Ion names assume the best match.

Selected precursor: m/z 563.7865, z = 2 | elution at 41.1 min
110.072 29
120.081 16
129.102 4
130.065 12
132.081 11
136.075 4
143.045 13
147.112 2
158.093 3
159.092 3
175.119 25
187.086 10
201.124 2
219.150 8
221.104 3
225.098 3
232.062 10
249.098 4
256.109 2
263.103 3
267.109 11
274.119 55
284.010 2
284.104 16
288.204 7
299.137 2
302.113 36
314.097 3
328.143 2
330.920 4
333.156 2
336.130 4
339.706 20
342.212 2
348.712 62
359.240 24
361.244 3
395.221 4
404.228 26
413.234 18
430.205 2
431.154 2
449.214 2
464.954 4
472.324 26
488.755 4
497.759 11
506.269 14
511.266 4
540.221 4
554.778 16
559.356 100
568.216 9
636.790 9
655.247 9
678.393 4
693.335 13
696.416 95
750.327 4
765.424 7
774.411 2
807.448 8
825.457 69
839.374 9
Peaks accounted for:
ion	m/z
y1	175.119
y2	288.204
y3	359.240
y4	472.324
y5	559.356
y6	696.416
y6(2+)	348.712
y7	825.457
y7(2+)	413.234
y8(2+)	506.269
b2	302.113
b3	431.154
b4	568.216
b5	655.247
b7	839.374
y1-NH3	158.093
y3-NH3	342.212
y6-H2O(2+)	339.706
y7-H2O	807.448
y7-H2O(2+)	404.228
y8-NH3(2+)	497.759
b2-H2O	284.104
b6-H2O	750.327
a2	274.119
a4	540.221
p-H2O(2+)	554.778
int SI	201.124
int HS	225.098
int EH-H2O	249.098
int EH	267.109
imm H	110.072
imm W	159.092
First choice: DWEHSIALR - 99%
Modifications: none
Theoretical neutral mass: 1125.5567 Da
Precursor error: +1.5 ppm
Explained intensity: 80%
Cleavages seen: 8 of 8
Protein match: Scavenger receptor class A member 5 (SCARA5, Q6ZMJ2)
Order not shown by the fragments: none

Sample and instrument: Biological source: Homo sapiens. Protein cleavage by trypsin. Fragmentation: HCD.